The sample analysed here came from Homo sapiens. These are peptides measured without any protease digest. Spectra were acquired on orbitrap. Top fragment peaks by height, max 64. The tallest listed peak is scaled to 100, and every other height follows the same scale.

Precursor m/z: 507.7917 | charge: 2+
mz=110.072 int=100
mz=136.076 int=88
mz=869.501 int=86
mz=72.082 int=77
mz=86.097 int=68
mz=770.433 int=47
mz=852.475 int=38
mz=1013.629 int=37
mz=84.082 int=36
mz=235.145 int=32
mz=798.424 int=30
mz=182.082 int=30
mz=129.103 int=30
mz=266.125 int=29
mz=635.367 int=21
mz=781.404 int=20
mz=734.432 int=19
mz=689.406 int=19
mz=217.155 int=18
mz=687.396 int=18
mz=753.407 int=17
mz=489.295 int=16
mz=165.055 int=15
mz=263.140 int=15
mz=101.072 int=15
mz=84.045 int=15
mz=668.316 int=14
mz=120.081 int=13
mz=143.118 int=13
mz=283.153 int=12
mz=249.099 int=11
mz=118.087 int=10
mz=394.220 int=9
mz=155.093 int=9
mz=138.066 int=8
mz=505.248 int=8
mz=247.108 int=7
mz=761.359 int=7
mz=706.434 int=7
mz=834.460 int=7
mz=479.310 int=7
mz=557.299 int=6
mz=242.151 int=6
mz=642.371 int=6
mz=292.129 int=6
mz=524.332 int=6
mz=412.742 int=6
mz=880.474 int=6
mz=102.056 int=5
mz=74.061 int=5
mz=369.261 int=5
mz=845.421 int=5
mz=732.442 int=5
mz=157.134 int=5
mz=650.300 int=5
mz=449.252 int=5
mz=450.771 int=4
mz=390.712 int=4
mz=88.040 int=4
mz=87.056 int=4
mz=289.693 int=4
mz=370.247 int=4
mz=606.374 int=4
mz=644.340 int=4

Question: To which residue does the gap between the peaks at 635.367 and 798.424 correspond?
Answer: The peaks are 163.057 apart, matching tyrosine (Y) with residue mass 163.063.

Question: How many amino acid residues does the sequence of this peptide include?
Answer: 8 residues long.

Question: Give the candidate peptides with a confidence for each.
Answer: HQKIQYVV
Confidence: high, 95%

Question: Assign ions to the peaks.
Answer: 118.087 y1 | 217.155 y2 | 266.125 b2 | 394.220 b3 | 635.367 b5 | 798.424 b6 | 449.252 b7++ | 249.099 b2-NH3 | 489.295 b4-H2O | 781.404 b6-NH3 | 390.712 b6-H2O++ | 880.474 b7-NH3 | 770.433 a6 | 235.145 internal YV-CO | 242.151 internal IQ | 263.140 internal YV | 292.129 internal QY | 370.247 internal QKI | 72.082 imm V | 84.045 imm Q-NH3 | 84.082 imm K-NH3 | 86.097 imm L/I | 101.072 imm Q | 110.072 imm H | 136.076 imm Y

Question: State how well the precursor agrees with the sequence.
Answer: The calculated m/z is 507.7902, so the error is +3.0 ppm.

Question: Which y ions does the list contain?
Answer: y1 and y2.

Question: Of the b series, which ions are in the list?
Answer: b2, b3, b5, b6 and b7.

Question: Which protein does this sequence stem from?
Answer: Kinesin-like protein KIF15 (KIF15, Q9NS87), residues 1350 to 1357.